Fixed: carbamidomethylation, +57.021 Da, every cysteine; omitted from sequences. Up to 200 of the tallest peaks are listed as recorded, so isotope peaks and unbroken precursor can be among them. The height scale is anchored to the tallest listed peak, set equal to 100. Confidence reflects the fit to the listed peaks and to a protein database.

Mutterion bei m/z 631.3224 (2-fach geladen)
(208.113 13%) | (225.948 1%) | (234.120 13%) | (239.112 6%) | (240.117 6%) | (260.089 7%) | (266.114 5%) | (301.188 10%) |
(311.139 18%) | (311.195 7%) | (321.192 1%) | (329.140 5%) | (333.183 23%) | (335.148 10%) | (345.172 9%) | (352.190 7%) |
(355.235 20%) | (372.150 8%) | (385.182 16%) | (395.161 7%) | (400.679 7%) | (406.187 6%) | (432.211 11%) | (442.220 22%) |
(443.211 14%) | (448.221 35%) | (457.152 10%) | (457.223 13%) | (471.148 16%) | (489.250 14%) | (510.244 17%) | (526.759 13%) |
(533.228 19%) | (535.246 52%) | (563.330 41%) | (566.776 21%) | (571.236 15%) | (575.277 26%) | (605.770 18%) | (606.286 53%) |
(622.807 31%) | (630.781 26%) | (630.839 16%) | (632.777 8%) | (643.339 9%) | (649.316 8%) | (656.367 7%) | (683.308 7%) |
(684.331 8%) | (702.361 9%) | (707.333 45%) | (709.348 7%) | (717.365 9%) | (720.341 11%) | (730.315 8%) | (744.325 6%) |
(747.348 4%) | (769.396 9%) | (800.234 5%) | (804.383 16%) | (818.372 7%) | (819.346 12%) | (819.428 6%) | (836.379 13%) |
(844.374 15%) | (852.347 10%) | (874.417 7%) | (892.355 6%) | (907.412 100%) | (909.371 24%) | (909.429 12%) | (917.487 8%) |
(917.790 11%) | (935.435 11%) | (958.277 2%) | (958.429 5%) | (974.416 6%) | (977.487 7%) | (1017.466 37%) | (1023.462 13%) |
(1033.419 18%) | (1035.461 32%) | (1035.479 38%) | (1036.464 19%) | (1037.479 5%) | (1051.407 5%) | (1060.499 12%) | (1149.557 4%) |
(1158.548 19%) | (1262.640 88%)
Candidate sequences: {"LLQAETASN[Deamidated]SAR": "high, 98%"}
Elemental formula: C51H88N16O21
Monoisotopic mass: 1260.6310 Da
Mass error: -0.6 ppm
Backbone bonds with an ion: 8 of 11
Species: Homo sapiens
Observed mass: 1260.630 Da
Annotation:
y3: 333.183
y7-H2O(2+): 345.172
b3: 355.235
y4: 448.221
y5: 535.246
y6: 606.286
prec-NH3(2+): 622.807
b6: 656.367
y7: 707.333
y8-H2O: 818.372
y8-NH3: 819.346
y8: 836.379
y9: 907.412
y10-H2O: 1017.466
y10: 1035.479

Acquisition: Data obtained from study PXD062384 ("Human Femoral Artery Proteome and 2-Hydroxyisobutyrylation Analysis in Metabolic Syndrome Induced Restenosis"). The sample material stems from Homo sapiens. The protein sample was treated with trypsin for digestion. The measurements were made on timsTOF Pro. Fragment m/z values are singly charged equivalents where a charge could be assigned, and as recorded otherwise.